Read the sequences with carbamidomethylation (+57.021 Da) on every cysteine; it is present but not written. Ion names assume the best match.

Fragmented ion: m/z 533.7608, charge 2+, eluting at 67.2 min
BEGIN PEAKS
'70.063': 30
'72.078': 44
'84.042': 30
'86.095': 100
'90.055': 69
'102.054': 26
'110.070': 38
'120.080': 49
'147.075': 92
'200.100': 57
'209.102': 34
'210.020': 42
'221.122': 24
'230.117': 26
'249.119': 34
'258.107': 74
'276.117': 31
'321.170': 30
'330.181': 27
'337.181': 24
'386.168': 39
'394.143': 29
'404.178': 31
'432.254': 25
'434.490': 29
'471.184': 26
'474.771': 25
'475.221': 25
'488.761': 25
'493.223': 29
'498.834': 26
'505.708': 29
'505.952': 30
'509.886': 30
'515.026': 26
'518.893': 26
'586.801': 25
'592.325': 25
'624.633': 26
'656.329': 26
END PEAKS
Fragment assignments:
90.055 y1
147.075 y2
276.117 y3
404.178 y4
475.221 y5
249.119 b2
592.325 b5
258.107 y3-H2O
386.168 y4-H2O
330.181 b3-H2O
200.100 int(AQ)
72.078 imm V
86.095 imm L/I
102.054 imm E
120.080 imm F
Peptide candidates:
  FTVMLAQEGA (prob. 90%)
Mass error: -8.8 ppm
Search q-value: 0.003
Source protein: Methyltransferase domain-containing protein (C439_06805, M0J3F6)
Species: Haloferax mediterranei
Measured neutral mass: 1065.507 Da
Termini: one end was not made by the enzyme
Residues whose order the peaks leave open: F1-T2, V3-L5

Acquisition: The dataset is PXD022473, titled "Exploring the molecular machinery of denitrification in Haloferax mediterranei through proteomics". The origin of the sample is Haloferax mediterranei ATCC 33500. Sample details: strain: R-4 (ATCC 33500); material: membrane fraction (detergent micelles); genotype: wild type; treatment: anaerobic with 50 mM nitrate (denitrifying); time: 6 days anaerobic incubation; medium: 20% salt water with 0.5% yeast extract; extract: Triton X-100 solubilised membrane proteins; method: reversed-phase peptide LC, positive ESI QTOF, Auto MS/MS. The enzyme used for digestion was trypsin. MS2 fragmentation method: CID.